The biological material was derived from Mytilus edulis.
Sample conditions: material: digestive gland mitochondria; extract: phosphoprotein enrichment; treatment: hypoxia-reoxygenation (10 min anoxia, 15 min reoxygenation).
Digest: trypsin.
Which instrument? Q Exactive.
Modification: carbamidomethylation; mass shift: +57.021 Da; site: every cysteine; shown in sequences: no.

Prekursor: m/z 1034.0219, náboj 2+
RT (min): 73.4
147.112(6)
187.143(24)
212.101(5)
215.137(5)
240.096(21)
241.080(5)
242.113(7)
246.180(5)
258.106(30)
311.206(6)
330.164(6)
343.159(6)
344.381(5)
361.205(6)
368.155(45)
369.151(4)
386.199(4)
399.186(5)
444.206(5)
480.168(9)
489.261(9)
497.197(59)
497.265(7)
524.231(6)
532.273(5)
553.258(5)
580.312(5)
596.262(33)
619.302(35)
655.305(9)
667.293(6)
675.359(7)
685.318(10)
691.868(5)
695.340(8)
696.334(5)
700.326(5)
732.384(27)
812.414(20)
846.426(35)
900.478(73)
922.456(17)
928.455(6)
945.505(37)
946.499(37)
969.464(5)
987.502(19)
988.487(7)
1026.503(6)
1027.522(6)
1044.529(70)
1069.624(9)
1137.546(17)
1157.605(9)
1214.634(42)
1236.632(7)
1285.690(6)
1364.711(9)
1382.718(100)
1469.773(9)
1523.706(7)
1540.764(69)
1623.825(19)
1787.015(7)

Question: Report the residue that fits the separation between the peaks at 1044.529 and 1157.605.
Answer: It works out to 113.076, which fits leucine or isoleucine (L/I) (residue mass 113.084).

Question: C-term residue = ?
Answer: That is lysine (K).

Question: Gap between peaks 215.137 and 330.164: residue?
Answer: The interval measures 115.027 and matches aspartate (D), residue mass 115.027.

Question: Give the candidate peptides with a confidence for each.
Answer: TLDNPGSPAGIGSPAGSVQDVK (prob. 99%)

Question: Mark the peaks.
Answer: y1 = 147.112 | y2 = 246.180 | y3 = 361.205 | y4 = 489.261 | y6 = 675.359 | y7 = 732.384 | y9 = 900.478 | y10 = 987.502 | y11 = 1044.529 | y12 = 1157.605 | y13 = 1214.634 | y15 = 1382.718 | y15++ = 691.868 | y18 = 1623.825 | y18++ = 812.414 | b2 = 215.137 | b3 = 330.164 | b4 = 444.206 | b7 = 685.318 | y11-H2O = 1026.503 | y15-H2O = 1364.711 | b5-NH3 = 524.231 | b7-H2O = 667.293 | a2 = 187.143 | NP internal = 212.101 | PGS internal = 242.113 | LDN internal = 343.159

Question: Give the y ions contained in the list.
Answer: y1, y2, y3, y4, y6, y7, y9, y10, y11, y12, y13, y15 and y18.

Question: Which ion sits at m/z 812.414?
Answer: m/z 812.414 is assigned as y18++, that is, the last 18 residues (PGSPAGIGSPAGSVQDVK), charge 2+.

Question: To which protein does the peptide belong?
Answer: ANKRD28 (MEDL_63592, A0A8S3V2N4), residues 891 to 912.